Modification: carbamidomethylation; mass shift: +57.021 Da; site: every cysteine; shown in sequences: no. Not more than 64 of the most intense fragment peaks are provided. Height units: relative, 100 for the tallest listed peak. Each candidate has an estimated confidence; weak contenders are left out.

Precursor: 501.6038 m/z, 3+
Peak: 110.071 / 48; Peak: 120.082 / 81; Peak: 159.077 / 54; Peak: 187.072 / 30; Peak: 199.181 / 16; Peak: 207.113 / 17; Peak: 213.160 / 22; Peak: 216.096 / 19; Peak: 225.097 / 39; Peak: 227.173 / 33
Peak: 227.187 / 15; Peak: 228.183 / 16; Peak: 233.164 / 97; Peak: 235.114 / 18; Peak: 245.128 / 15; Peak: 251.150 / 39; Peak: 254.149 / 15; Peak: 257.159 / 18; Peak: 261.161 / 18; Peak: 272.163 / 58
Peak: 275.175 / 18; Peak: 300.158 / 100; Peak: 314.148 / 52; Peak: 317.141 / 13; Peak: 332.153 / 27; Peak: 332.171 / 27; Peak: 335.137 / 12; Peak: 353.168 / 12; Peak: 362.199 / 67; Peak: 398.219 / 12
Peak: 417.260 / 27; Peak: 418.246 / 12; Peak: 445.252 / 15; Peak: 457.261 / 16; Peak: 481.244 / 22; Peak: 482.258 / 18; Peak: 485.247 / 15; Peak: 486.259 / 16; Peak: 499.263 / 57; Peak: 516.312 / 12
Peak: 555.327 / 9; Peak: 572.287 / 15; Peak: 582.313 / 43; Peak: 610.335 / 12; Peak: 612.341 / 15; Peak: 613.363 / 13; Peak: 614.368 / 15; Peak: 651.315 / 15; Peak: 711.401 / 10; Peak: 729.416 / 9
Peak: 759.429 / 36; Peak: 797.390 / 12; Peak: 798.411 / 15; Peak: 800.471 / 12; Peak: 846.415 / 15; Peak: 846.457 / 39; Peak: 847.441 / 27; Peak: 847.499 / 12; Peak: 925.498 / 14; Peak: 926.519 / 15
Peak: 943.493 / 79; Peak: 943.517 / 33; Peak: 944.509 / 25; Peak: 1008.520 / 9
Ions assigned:
| m/z | ion |
|---|---|
| 275.18 | y2 +QK |
| 362.20 | y3 +S |
| 499.26 | y4 +H |
| 612.34 | y5 +I |
| 759.43 | y6 +F |
| 846.46 | y7 +S |
| 943.49 | y8 +P |
| 187.07 | b2 +DA |
| 300.16 | b3 +I |
| 481.24 | y4-H2O |
| 925.50 | y8-H2O |
| 159.08 | a2 |
| 272.16 | a3 |
| 233.16 | internal LF-CO |
| 245.13 | internal FP |
| 251.15 | internal IH |
| 261.16 | internal LF |
| 398.22 | internal FIH |
| 110.07 | Imm-H |
| 120.08 | Imm-F |
Plausible peptides:
#1 DAILFPSFIHSQK [very high, 99%]
Modified residues: none
Formula: C71H107N17O19
Order not fixed by the main ion series: D1-A2, L4-F5, Q12-K13

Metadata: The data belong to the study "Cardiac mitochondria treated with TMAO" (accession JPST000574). Material from Mus musculus was analysed. The peptides come from proteins digested with trypsin. The data come from TripleTOF 5600.